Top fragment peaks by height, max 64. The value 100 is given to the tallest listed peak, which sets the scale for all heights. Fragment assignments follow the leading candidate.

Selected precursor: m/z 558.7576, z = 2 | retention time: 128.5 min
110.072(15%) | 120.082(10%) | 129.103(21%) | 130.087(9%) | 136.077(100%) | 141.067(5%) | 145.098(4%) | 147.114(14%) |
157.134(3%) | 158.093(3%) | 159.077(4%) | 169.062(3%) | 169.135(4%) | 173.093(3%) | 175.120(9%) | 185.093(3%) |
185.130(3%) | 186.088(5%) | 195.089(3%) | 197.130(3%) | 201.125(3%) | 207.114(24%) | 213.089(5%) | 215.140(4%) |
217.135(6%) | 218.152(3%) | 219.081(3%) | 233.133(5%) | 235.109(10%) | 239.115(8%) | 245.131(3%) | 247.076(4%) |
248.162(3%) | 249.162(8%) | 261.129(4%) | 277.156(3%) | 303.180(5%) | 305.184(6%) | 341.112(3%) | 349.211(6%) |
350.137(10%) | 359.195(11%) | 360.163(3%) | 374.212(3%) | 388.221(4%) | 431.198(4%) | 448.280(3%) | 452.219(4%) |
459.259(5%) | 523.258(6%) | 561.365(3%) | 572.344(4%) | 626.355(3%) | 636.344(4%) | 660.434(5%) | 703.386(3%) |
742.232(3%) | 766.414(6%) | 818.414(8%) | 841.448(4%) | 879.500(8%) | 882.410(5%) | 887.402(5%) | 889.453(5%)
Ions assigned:
m/z 136.08: immonium Y
m/z 207.11: a2
m/z 129.10: y1-H2O
m/z 147.11: y1
m/z 235.11: b2
m/z 350.14: b3
m/z 130.09: y1-NH3
m/z 818.41: y8-CH4SO
m/z 523.26: y5
m/z 305.18: y3
m/z 459.26: y5-CH4SO
m/z 141.07: SA-H2O internal
m/z 889.45: y9-CH4SO
m/z 882.41: y8
m/z 636.34: y6
m/z 388.22: y4-CH4SO
m/z 159.08: SA internal
m/z 452.22: y4
m/z 431.20: ADML internal
m/z 572.34: y6-CH4SO
m/z 247.08: DM internal
m/z 219.08: AM(+15.99) internal
m/z 185.13: LA internal
m/z 703.39: y7-CH4SO
m/z 201.13: y2-NH3
m/z 157.13: LA-CO internal
m/z 218.15: y2
m/z 360.16: DML internal
Candidates:
1. YADMLAM(+15.99)SAK, 99%
Formula: C47H77N11O16S2; Calculated mass: 1115.4991 Da; Intensity explained: 60%; Cleavages seen: 8 of 9; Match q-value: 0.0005; Measured neutral mass: 1115.501 Da

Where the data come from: Cleaved with trypsin. Spectra were recorded on orbitrap using HCD fragmentation.